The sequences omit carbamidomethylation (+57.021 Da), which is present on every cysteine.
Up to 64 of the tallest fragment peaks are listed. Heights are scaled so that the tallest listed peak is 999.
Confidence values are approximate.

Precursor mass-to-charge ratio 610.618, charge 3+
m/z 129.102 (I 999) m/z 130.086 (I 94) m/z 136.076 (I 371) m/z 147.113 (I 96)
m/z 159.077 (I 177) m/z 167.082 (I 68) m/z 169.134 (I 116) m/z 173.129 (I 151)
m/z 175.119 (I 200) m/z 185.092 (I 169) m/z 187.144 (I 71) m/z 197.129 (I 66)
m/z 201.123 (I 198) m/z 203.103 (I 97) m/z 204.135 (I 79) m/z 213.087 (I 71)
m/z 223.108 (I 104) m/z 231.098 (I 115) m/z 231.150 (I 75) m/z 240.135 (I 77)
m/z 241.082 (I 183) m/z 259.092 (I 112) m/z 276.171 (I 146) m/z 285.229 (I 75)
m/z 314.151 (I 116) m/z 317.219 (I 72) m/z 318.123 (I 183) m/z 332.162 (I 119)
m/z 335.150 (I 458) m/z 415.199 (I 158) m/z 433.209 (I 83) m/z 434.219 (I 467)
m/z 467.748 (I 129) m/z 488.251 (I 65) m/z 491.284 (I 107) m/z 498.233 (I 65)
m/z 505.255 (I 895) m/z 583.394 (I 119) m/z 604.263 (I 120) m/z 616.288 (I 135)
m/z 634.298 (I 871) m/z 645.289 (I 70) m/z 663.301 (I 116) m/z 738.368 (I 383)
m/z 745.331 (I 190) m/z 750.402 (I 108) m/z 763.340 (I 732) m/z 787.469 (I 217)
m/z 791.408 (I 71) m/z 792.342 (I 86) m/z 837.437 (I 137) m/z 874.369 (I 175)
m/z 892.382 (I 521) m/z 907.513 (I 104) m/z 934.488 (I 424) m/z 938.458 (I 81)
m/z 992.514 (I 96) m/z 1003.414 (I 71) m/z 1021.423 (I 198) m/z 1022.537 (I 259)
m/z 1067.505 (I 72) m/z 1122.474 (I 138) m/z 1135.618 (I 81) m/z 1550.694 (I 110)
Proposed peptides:
* FKPSFTTEEEEAVCR - confident, 98%
Modified residues: only the fixed ones
Monoisotopic mass: 1828.8302 Da
Explained intensity: 55%
Bond coverage: 10 of 14
From protein: DegT/DnrJ/EryC1/StrS aminotransferase family protein (spsC, A0A0B7GWZ4)
Location: 9-23
Measured neutral mass: 1828.832 Da
Termini: one end was not made by the enzyme
Fragment ions:
mz,ion
505.255,y4
634.298,y5
763.340,y6
892.382,y7
434.219,y3
335.150,y2
175.119,y1
1021.423,y8
745.331,y6-H2O
318.123,y2-NH3
241.082,int. EE-H2O
874.369,y7-H2O
185.092,int. PS
276.171,b2
1122.474,y9
616.288,y5-H2O
332.162,int. PSF
314.151,int. PSF-H2O
663.301,b11++
231.098,int. TE
259.092,int. EE
203.103,int. TT
433.209,int. PSFT
938.458,b8
1067.505,b9
1003.414,y8-H2O
791.408,b7-H2O
213.087,int. TE-H2O
167.082,int. PS-H2O

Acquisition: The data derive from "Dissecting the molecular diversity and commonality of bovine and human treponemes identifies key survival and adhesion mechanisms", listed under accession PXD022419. The sample: organism: Treponema phagedenis; material: cell pellet. Proteins were cut into peptides with trypsin. Spectrometer: Q Exactive.